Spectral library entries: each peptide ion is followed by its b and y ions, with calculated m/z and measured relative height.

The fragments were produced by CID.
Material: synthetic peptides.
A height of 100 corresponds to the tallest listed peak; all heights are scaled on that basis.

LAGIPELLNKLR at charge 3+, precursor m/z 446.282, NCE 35
576.86 (100%) = y10++
491.81 (40%) = y8++
612.38 (23%) = y11++
185.13 (7%) = b2
355.23 (4%) = b4
242.15 (2%) = b3
378.76 (2%) = y6++
548.35 (1%) = y9++

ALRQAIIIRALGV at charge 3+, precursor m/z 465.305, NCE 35
610.40 (100%) = b11++
638.91 (17%) = b12++
327.21 (14%) = b6++
628.41 (13%) = y6
383.75 (12%) = b7++
741.50 (12%) = y7
371.25 (10%) = y7++
653.41 (8%) = b6
175.11 (7%) = y2
440.29 (6%) = b8++
518.34 (6%) = b9++
553.86 (5%) = b10++
515.33 (4%) = y5
314.71 (3%) = y6++
427.79 (3%) = y8++
540.33 (3%) = b5
359.23 (2%) = y4
605.39 (2%) = y11++
766.49 (2%) = b7

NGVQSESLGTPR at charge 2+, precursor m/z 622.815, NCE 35
974.49 (100%) = y9
430.24 (54%) = y4
846.43 (53%) = y8
272.17 (41%) = y2
271.14 (38%) = b3
373.22 (28%) = y3
702.31 (26%) = b7
630.36 (25%) = y6
973.46 (25%) = b10
815.39 (24%) = b8
543.32 (22%) = y5
537.28 (15%) = y10++
759.40 (15%) = y7
615.27 (13%) = b6
872.41 (13%) = b9
487.75 (10%) = y9++
399.20 (9%) = b4
565.79 (9%) = y11++
486.23 (4%) = b5
423.72 (1%) = y8++
1073.56 (1%) = y10

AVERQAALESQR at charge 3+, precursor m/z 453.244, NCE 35
594.31 (100%) = y10++
519.25 (71%) = y4
420.24 (64%) = b8++
363.70 (53%) = b7++
632.34 (50%) = y5
484.76 (49%) = b9++
390.21 (44%) = y3
726.39 (33%) = b7
316.67 (28%) = y5++
328.18 (13%) = b6++
655.35 (10%) = b6
703.37 (9%) = y6
528.28 (8%) = b10++
839.47 (7%) = b8
171.11 (6%) = b2
303.18 (6%) = y2
352.19 (6%) = y6++
529.79 (6%) = y9++
260.13 (3%) = y4++
584.32 (3%) = b5
175.12 (2%) = y1
387.71 (1%) = y7++
456.26 (1%) = b4
592.31 (1%) = b11++
643.84 (1%) = y11++